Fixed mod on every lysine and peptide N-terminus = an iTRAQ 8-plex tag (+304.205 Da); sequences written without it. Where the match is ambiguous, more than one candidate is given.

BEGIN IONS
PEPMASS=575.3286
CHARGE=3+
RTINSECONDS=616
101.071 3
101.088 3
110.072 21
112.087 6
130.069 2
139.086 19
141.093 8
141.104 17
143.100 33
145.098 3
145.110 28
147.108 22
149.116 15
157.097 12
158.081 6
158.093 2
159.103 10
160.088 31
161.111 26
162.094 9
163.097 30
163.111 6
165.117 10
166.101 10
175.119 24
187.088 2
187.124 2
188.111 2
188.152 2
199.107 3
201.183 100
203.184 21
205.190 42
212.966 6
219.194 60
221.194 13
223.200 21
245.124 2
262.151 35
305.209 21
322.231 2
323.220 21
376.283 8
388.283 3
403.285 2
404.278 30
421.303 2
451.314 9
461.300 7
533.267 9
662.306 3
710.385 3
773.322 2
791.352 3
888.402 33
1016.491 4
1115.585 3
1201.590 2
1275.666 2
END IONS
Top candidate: VKPEEAAESR
Estimated confidence: 99%
Also possible: none
Calculated monoisotopic mass: 1722.9726 Da; Bond coverage: 7 of 9; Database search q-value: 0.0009; Taxon: Acanthochromis polyacanthus; Observed mass: 1722.964 Da; Order not shown by the fragments: A6-E8
Ion assignments: {"imm R-NH3": 112.087, "y1-NH3": 158.093, "y1": 175.119, "y2-NH3": 245.124, "y2": 262.151, "whole tag": 305.209, "a1": 376.283, "b1": 404.278, "y5": 533.267, "y6": 662.306, "y7": 791.352, "y8": 888.402}

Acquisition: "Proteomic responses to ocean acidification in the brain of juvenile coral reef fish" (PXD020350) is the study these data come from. Sample from Acanthochromis polyacanthus. Recorded for this sample: material: whole brain; time: juvenile, 5 weeks old; extract: protein, tryptic peptides, SCX fractionated; mixed channels: control and elevated CO2 (short-term, long-term, inter-generational) for sensitive and tolerant parental phenotypes. The digestion used trypsin. Instrument = Q Exactive HF.